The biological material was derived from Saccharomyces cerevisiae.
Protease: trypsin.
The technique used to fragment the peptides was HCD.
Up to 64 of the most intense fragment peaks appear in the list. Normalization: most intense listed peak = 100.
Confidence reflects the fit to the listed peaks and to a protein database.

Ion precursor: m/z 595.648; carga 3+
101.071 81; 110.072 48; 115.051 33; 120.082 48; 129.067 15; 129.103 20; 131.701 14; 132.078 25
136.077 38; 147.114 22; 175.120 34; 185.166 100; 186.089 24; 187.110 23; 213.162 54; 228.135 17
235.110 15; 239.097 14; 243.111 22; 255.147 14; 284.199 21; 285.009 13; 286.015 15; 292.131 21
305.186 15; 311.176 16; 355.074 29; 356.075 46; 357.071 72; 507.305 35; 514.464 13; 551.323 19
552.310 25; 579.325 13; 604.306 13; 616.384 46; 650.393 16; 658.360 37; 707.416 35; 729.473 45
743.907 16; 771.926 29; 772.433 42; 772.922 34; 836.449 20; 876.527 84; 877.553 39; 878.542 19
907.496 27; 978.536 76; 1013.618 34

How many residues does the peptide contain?
Peptide length = 17 residues.

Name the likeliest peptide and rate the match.
GGQGGLGNMHFLTNLIR 0.99

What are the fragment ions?
101.071 = imm. Q; 110.072 = imm. H; 115.051 = b2; 120.082 = imm. F; 175.120 = y1; 228.135 = int(GGL); 243.111 = b3; 507.305 = y8++; 616.384 = y5; 658.360 = y11++; 729.473 = y6; 771.926 = y14++; 772.433 = y14++ iso1; 876.527 = y7